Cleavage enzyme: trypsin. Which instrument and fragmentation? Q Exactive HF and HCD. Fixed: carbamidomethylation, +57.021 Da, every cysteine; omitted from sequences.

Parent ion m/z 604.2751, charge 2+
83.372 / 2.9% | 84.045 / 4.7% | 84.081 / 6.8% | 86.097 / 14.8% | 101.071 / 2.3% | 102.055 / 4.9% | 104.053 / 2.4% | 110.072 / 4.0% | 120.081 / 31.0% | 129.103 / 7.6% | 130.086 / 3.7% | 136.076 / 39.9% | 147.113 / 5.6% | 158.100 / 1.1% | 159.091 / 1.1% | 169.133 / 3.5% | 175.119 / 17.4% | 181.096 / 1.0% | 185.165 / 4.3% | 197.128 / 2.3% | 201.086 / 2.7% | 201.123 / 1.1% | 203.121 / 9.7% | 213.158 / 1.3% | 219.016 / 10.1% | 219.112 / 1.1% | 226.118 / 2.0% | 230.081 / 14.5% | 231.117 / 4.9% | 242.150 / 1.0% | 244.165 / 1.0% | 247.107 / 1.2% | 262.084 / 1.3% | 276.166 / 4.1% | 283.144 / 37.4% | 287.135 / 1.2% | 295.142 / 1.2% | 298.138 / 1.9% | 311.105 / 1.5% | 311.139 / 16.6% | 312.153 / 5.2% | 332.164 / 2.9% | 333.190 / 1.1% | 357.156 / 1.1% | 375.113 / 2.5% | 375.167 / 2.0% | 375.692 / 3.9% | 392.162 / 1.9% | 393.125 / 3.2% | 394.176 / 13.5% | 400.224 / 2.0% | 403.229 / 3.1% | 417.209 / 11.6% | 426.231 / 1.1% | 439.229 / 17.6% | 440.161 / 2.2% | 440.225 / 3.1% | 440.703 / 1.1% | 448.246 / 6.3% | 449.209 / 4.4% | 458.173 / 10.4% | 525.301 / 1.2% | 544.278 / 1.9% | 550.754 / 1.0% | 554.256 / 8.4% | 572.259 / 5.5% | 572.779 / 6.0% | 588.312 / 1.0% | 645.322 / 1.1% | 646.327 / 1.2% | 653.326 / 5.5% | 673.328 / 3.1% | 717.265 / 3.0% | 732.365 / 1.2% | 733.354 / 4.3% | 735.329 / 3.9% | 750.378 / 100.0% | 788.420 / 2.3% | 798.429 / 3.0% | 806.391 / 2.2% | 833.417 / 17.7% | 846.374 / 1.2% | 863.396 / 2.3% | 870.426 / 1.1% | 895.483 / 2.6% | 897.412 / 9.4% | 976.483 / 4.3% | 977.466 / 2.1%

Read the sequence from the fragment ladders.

A neutral mass of 1206.536 Da follows from the precursor at m/z 604.2751 with charge 2+.

y series from the C-terminal end, starting value H2O + H+ (19.018):
y1 175.119: +156.101 = R
y2 276.166: +101.047 = T
y3 439.229: +163.063 = Y
y4 554.256: +115.027 = D
y5 653.326: +99.070 = V
y6 750.378: +97.052 = P
y7 897.412: +147.034 = M(+15.99)
The last y ion falls 310.13 short of MH+, which corresponds to a mass that would fit F + Y

Reading from the N-terminal end, the b series starts at a proton (1.007):
b2 311.139: +310.132 = a mass that would fit F + Y
b3 458.173: +147.034 = M(+15.99)

The steps fix [310.132]M[Oxidation]PVDYTR, where a mass stands for residues that they leave open.

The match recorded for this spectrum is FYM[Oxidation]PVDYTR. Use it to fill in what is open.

The gap of 310.132 is FY, calculated 310.132.
Peptide mass: 1206.538 Da (calculated).

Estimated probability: 99%
Annotated peaks:
mz,ion
104.053,imm. M
120.081,imm. F
136.076,imm. Y
169.133,internal PV-CO
175.119,y1+
197.128,internal PV
276.166,y2+
283.144,a2+
311.105,internal YM[Oxidation]
311.139,b2+
312.153,internal PVD
375.692,y6++
394.176,b3-CH4SO+
417.209,y7-CH4SO++
439.229,y3+
440.161,b3-H2O+
449.209,y7++
458.173,b3+
554.256,y4+
653.326,y5+
732.365,y6-H2O+
733.354,y6-NH3+
750.378,y6+
833.417,y7-CH4SO+
897.412,y7+